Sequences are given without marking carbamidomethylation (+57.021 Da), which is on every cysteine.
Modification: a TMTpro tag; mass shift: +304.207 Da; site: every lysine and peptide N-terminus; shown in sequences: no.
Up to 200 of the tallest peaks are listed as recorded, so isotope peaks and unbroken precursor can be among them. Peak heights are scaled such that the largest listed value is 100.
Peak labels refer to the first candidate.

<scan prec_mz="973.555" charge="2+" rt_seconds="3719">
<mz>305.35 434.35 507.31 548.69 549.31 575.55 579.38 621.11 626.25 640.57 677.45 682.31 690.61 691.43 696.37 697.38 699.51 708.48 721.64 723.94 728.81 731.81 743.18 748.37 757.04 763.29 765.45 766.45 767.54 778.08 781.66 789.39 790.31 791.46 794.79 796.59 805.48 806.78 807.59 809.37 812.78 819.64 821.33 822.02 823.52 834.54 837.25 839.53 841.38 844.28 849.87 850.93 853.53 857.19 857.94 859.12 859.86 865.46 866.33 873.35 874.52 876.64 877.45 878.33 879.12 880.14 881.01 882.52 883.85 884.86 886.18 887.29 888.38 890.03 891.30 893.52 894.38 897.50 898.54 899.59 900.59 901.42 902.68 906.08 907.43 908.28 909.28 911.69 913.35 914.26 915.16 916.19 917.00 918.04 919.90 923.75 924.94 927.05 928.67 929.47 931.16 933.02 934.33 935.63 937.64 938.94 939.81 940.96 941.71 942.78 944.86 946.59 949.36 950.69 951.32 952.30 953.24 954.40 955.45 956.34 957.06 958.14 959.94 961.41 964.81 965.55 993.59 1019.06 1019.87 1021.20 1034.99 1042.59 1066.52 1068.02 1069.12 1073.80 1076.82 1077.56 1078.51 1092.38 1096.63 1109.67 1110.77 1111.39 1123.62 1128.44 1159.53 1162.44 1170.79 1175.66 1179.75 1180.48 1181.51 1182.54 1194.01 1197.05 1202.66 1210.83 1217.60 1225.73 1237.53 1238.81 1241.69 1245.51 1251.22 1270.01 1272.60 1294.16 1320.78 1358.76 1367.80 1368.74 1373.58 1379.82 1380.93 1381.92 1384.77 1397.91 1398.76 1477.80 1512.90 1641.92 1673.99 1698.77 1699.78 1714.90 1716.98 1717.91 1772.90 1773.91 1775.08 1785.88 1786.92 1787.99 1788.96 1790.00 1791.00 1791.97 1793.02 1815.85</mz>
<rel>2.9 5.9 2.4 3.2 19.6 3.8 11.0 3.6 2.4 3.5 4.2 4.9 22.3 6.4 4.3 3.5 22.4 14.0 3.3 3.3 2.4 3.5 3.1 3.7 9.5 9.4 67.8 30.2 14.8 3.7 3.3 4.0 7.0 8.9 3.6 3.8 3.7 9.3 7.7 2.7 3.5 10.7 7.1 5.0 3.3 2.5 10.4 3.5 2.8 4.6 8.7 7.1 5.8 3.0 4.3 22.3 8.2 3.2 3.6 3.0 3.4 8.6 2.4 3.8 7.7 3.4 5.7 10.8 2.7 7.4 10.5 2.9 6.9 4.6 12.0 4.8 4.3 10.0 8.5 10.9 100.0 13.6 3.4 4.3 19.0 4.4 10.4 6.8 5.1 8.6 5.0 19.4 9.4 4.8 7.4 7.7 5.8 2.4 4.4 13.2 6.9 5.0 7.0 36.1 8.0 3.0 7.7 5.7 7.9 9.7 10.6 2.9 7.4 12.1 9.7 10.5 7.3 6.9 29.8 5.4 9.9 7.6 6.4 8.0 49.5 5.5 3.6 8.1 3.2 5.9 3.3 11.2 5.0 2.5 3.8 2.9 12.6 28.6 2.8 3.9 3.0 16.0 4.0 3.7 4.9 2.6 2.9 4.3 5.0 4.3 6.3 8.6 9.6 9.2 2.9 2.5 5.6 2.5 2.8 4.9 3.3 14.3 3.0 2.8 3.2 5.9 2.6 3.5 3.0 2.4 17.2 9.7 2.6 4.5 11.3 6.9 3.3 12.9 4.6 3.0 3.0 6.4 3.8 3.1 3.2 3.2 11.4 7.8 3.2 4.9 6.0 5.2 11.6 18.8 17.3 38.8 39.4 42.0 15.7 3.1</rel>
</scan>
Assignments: b1 434.35 | b2 549.31 | y2 579.38 | b3 677.45 | y6++ 699.51 | y3 708.48 | y7++ 757.04 | b7++ 900.59 | precursor-H2O++ 964.81 | b4 1109.67 | b4 M+1 1110.77 | b5 1238.81 | b6 1367.80 | b6 M+1 1368.74 | y6-H2O 1379.82 | y6 1397.91 | y6 M+1 1398.76 | y7 1512.90
Assignment: EDQKEEKQ (confident)
Calculated monoisotopic mass: 1945.0938 Da
Protein's organism: Homo sapiens
Measured neutral mass: 1945.095 Da
Order taken from the database: none

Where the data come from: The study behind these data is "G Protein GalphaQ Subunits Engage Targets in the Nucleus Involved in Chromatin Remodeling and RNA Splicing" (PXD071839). The origin of the sample is Homo sapiens. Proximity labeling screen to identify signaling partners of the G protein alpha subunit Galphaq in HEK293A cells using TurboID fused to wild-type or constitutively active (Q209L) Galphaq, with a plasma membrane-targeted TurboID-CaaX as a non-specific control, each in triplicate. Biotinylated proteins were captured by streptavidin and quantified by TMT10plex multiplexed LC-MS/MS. Sample conditions: strain: HEK293A; material: cells; extract: streptavidin pulldown of biotinylated proteins; multiplexed conditions: Galphaq(Q209L)-TurboID, Galphaq(wild type)-TurboID, TurboID-CaaX control. Cleaved with trypsin. Data were collected with CID fragmentation on Orbitrap Fusion. Low-resolution MS/MS; allow 0.5 m/z on fragment masses.